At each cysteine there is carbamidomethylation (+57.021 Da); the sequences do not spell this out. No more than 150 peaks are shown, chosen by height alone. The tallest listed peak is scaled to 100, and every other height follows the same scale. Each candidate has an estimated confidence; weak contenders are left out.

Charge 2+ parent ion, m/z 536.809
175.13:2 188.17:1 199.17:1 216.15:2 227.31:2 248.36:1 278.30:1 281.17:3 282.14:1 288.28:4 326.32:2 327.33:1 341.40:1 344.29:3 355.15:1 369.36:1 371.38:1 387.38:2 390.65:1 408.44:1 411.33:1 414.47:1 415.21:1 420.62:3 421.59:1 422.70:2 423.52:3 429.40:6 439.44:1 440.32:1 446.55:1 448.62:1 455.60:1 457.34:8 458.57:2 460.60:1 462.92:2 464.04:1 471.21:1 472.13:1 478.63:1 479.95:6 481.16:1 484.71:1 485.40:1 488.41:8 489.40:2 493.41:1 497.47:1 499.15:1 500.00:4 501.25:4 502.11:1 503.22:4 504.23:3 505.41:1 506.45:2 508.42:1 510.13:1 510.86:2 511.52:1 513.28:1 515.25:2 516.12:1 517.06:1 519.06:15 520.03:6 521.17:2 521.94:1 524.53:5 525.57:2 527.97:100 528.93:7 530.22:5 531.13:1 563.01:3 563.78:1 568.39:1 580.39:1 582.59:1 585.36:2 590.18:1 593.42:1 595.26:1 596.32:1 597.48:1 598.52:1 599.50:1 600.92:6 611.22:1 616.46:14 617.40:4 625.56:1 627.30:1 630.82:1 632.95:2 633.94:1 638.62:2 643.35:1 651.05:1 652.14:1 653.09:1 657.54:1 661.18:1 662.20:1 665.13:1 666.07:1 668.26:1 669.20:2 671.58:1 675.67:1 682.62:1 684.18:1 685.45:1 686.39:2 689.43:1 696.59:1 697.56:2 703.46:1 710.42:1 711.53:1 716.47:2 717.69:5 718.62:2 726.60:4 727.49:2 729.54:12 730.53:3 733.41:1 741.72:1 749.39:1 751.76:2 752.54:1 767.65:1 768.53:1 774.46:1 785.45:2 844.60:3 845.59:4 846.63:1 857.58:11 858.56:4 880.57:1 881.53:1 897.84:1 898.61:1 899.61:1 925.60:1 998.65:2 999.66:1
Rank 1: NTQIQTVIR (confidence 0.99)
Modifications: none | Elemental formula: C45H81N15O15 | Intensity explained: 46% | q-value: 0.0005
Ion assignments:
  288.28 y2
  387.38 y3
  488.41 y4
  616.46 y5
  729.54 y6
  857.58 y7
  479.95 y8++
  216.15 b2
  344.29 b3
  457.34 b4
  585.36 b5
  527.97 p-H2O++
  489.40 y4 13C
  617.40 y5 13C
  730.53 y6 13C
  858.56 y7 13C

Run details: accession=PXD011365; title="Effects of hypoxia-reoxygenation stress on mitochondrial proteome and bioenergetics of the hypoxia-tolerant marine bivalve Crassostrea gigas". The sample derives from Magallana gigas. Experimental condition: material: gill mitochondria; extract: phosphoprotein-enriched mitochondrial proteins. Proteolytic enzyme: trypsin. The fragment scans are low resolution (about ±0.5 m/z).